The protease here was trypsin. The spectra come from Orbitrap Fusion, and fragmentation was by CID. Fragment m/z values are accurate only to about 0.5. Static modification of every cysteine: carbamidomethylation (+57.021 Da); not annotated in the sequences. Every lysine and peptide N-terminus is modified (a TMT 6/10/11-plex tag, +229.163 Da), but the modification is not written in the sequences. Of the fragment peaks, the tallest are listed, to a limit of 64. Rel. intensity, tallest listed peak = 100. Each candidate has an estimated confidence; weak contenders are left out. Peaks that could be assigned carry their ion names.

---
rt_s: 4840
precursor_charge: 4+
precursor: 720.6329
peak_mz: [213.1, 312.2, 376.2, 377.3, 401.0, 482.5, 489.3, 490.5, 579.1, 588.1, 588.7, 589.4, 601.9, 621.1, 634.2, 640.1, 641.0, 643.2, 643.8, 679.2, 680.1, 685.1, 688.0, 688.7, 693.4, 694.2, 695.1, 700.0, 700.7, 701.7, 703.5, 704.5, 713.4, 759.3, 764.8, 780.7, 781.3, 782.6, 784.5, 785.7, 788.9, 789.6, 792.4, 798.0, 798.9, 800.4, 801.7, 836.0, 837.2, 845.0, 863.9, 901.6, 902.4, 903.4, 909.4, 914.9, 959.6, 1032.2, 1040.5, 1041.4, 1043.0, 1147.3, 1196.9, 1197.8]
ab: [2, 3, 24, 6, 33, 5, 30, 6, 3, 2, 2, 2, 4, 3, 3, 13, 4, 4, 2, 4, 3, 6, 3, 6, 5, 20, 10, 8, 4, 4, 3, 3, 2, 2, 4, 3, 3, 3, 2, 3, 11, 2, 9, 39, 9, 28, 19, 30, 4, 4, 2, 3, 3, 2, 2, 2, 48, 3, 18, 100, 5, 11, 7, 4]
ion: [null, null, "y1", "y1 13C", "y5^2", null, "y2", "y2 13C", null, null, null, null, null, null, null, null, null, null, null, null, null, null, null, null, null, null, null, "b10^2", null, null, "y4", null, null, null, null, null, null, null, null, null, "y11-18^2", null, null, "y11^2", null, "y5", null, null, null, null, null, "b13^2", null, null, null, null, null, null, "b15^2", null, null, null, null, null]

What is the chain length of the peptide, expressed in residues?
Its length is 20 residues.

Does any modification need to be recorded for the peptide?
Modifications to report: none.

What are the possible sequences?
{"MTLLHFLAELCENDYPDVLK": "near certain"}

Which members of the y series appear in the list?
y1, y2, y4, y5 and y11.

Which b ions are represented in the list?
b10, b13 and b15.

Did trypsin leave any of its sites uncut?
No missed sites.

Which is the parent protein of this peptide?
Protein diaphanous homolog 1 (DIAPH1, O60610), residues 1017 to 1036.